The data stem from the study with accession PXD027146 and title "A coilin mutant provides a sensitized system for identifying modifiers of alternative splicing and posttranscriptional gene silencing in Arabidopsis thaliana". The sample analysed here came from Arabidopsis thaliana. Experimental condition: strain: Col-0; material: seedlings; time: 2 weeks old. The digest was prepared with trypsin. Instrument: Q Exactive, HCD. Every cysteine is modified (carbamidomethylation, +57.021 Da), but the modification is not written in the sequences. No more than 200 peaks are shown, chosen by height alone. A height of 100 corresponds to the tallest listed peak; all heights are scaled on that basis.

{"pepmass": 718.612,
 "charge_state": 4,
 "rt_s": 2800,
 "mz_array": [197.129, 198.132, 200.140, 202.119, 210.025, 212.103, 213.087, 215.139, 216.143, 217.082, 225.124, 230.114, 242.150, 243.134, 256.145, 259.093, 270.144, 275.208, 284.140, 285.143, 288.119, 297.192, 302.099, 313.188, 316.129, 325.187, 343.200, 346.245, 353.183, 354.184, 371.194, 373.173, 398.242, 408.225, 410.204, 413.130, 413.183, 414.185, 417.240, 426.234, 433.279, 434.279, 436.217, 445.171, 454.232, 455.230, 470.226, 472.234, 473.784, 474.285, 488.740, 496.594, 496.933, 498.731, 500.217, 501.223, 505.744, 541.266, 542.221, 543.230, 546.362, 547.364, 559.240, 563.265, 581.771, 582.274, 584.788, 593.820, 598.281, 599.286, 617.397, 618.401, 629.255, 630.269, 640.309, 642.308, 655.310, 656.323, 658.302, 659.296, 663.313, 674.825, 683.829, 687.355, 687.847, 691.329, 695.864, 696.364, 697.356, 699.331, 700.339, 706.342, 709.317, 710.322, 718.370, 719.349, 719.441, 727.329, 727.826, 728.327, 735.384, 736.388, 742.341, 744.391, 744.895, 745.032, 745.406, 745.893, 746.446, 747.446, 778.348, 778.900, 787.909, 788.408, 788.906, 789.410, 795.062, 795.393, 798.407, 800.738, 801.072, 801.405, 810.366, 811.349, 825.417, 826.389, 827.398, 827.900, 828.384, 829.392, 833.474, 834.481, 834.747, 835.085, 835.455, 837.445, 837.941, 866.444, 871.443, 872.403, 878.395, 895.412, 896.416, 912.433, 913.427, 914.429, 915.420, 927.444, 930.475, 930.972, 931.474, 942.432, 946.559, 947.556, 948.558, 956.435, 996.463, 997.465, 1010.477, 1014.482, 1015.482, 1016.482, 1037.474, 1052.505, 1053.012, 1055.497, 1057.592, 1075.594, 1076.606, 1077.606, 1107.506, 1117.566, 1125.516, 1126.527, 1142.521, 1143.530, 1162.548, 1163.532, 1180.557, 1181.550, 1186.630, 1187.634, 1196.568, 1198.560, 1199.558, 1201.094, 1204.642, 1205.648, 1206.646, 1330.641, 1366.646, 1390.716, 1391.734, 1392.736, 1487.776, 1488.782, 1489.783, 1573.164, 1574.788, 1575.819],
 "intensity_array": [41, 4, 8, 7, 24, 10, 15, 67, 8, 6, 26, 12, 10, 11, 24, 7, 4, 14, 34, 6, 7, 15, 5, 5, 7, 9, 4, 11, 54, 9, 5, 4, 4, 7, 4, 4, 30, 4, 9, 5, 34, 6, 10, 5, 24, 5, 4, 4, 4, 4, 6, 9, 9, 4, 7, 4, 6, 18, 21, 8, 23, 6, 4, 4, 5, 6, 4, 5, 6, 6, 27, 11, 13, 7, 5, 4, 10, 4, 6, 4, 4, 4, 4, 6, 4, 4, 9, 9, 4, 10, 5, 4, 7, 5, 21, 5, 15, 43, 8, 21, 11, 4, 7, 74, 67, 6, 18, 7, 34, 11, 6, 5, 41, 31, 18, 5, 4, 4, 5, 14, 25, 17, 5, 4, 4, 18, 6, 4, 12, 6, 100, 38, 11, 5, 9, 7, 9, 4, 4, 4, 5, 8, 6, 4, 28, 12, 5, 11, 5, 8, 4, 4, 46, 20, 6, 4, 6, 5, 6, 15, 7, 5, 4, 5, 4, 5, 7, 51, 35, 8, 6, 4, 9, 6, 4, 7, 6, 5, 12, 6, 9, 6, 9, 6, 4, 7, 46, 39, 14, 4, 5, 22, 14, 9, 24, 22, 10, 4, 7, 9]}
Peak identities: y(2) +KK at 275.208, y(3) +A at 346.245, y(4) +S at 433.279, y(5) +L at 546.362, y(6) +A at 617.397, y(7) +E at 746.446, y(8) +S at 833.474, y(8)²⁺ at 417.240, y(9) +L at 946.559, y(9)²⁺ at 473.784, y(10) +E at 1075.594, y(11) +E at 1204.642, y(12) +W at 1390.716, y(12)²⁺ at 695.864, y(13) +P at 1487.776, y(13)²⁺ at 744.391, y(13)³⁺ at 496.594, y(14)²⁺ +S at 787.909, y(15)²⁺ +V at 837.445, y(17)²⁺ +GE at 930.475, y(19)²⁺ +EN[Deamidated] at 1052.505, y(22)³⁺ +PAK at 800.738, b(2) +EL at 243.134, b(3) +Q at 371.194, b(4) +T at 472.234, b(11) at 1198.560, b(21)²⁺ at 1163.532, y(10)-H2O at 1057.592, y(11)-H2O at 1186.630, y(11)-H2O²⁺ at 593.820, y(12)-NH3²⁺ at 687.355, y(13)-H2O²⁺ at 735.384, y(14)-H2O²⁺ at 778.900, b(2)-H2O at 225.124, b(3)-H2O at 353.183, b(4)-H2O at 454.232, b(11)-H2O at 1180.557, b(12)-H2O²⁺ at 640.309, b(13)-H2O at 1366.646, b(13)-H2O²⁺ at 683.829, a(2) at 215.139, a(3) at 343.200, internal AK at 200.140, internal QT-CO at 202.119, internal QT-H2O at 212.103, internal SE at 217.082, internal QT at 230.114, internal LQ at 242.150, internal PW-CO at 256.145, internal EE at 259.093, internal TPA at 270.144, internal PW at 284.140, internal SEA at 288.119, internal PAK at 297.192, internal EN[Deamidated]G at 302.099, internal WE at 316.129, internal KEN[Deamidated] at 373.173, internal TPAK at 398.242, internal PWE at 413.183, internal PAKE at 426.234, internal WEE at 445.171, internal SPWE at 500.217, internal PAKEN[Deamidated] at 541.266, internal PWEE at 542.221, internal PAKEN[Deamidated]G at 598.281, internal PWEEL at 655.310, internal PWEELS at 742.341, a(2) isotope at 216.143, internal PW isotope at 285.143, b(3)-H2O isotope at 354.184, internal PWE isotope at 414.185, y(4) isotope at 434.279, y(9)²⁺ isotope at 474.285, y(13)³⁺ isotope at 496.933, internal SPWE isotope at 501.223, internal PWEE isotope at 543.230, y(5) isotope at 547.364, y(6) isotope at 618.401, y(12)²⁺ isotope at 696.364, y(13)²⁺ isotope at 744.895, y(7) isotope at 747.446, y(14)²⁺ isotope at 788.408, y(14)²⁺ 2nd isotope at 788.906, y(14)²⁺ 3rd isotope at 789.410, y(22)³⁺ isotope at 801.072, y(22)³⁺ 2nd isotope at 801.405, y(8) isotope at 834.481, y(15)²⁺ isotope at 837.941, y(17)²⁺ isotope at 930.972, y(17)²⁺ 2nd isotope at 931.474, y(9) isotope at 947.556, y(9) 2nd isotope at 948.558, y(19)²⁺ isotope at 1053.012, y(10) isotope at 1076.606, y(10) 2nd isotope at 1077.606, y(11)-H2O isotope at 1187.634, b(11) isotope at 1199.558, y(11) isotope at 1205.648, y(11) 2nd isotope at 1206.646, y(13) isotope at 1488.782, y(13) 2nd isotope at 1489.783
First choice: ELQTPAKEN[Deamidated]GEVSPWEELSEALSAKK (leaning)